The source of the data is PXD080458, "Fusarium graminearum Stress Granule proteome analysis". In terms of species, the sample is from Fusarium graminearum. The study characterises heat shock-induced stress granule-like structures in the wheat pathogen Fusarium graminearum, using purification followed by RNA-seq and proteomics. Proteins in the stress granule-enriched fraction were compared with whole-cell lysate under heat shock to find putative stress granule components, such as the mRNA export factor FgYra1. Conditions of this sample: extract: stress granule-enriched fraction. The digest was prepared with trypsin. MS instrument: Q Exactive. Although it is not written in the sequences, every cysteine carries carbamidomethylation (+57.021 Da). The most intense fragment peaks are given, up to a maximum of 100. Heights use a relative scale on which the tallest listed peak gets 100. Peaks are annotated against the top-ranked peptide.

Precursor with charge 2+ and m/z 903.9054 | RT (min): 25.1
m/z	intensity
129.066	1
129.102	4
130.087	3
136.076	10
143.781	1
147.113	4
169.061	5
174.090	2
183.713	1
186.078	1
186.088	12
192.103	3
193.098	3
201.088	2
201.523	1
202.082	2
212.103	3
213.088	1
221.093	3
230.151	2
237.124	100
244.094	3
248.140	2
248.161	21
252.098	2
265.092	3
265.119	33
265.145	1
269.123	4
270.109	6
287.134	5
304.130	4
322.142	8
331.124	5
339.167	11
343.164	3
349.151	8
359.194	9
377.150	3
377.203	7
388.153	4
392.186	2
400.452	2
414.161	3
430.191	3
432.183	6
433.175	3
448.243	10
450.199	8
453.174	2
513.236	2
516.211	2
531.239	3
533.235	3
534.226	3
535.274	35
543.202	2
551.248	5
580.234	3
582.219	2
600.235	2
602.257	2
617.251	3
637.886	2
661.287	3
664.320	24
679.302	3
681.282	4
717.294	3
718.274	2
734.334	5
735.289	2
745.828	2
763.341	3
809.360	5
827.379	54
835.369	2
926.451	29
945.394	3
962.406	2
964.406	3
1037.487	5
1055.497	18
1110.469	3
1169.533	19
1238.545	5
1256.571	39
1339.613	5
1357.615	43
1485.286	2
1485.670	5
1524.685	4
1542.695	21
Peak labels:
y1	147.113
y2	248.161
y3	377.203
y4	448.243
y5	535.274
y6	664.320
y7	827.379
y8	926.451
y9	1055.497
y10	1169.533
y11	1256.571
y12	1357.615
y12 2+	679.302
y13	1485.670
y14	1542.695
b2	265.119
b3	322.142
b4	450.199
b5	551.248
y1-H2O	129.102
y1-NH3	130.087
y2-H2O	230.151
y3-H2O	359.194
y7-H2O	809.360
y9-H2O	1037.487
y11-H2O	1238.545
y12-H2O	1339.613
y13-H2O 2+	734.334
y14-H2O	1524.685
y14-NH3 2+	763.341
b3-H2O	304.130
b4-H2O	432.183
b4-NH3	433.175
b5-H2O	533.235
b5-NH3	534.226
b7-NH3	735.289
a2	237.124
int GQ	186.088
int YG-CO	193.098
int AE	201.088
int SN	202.082
int YG	221.093
int NE	244.094
int GQT-H2O	269.123
int GQT	287.134
int SNE	331.124
int NEV	343.164
int YGQ	349.151
int EVY	392.186
int SNEV	430.191
immonium Y	136.076
Putative peptide: TYGQTSNEVYESAETK (0.99)
PTMs: none
Molecular formula: C76H115N19O32
Calculated mass: 1805.7956 Da
Error: +0.4 ppm
Explained intensity: 85%
Cleavages seen: 14 of 15
Source protein: ATP synthase subunit gamma (FUG_LOCUS477332, A0A2H3FVI6)
Location: 73-88